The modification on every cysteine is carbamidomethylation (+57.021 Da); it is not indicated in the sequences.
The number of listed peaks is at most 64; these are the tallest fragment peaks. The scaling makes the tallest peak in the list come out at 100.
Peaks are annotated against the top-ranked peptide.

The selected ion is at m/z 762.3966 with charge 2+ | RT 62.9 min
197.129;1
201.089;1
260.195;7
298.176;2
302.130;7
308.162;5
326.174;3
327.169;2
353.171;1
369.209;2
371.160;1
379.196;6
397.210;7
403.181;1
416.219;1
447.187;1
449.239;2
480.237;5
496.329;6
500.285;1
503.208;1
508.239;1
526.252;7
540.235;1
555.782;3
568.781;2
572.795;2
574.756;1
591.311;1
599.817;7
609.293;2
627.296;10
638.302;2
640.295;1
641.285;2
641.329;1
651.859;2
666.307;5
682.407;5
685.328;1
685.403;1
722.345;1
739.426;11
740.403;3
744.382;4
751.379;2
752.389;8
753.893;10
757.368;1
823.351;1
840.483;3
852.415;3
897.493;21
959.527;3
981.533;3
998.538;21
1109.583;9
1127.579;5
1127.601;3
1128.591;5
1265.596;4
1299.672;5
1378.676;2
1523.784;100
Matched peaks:
260.195 y2
496.329 y4
682.407 y5
739.426 y6
840.483 y7
897.493 y8
998.538 y9
1127.579 y10
599.817 y11++
1299.672 y12
326.174 b3
397.210 b4
526.252 b5
627.296 b6
981.533 y9-NH3
1109.583 y10-H2O
555.782 y10-NH3++
591.311 y11-NH3++
641.329 y12-H2O++
308.162 b3-H2O
379.196 b4-H2O
508.239 b5-H2O
609.293 b6-H2O
666.307 b7-H2O
574.756 b11-NH3++
197.129 a2
298.176 a3
753.893 p-NH3++
1523.784 p
201.089 int. AE
403.181 int. TAET
480.237 int. GWHV
1128.591 y10 iso1
Call: [Gln->pyro-Glu]-QLTAETGTGWHVIK (very high)
Formula: C69H106N18O21; Theoretical neutral mass: 1522.7780 Da; Matched intensity: 80%; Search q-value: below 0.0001; Protein's organism: Flavobacterium johnsoniae; Neutral mass: 1522.779 Da

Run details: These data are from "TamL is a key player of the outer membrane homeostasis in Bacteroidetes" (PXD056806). The sample analysed here came from Flavobacterium johnsoniae. Sample conditions: medium: CYE medium. Enzyme: trypsin. Note that the instrument was timsTOF Pro.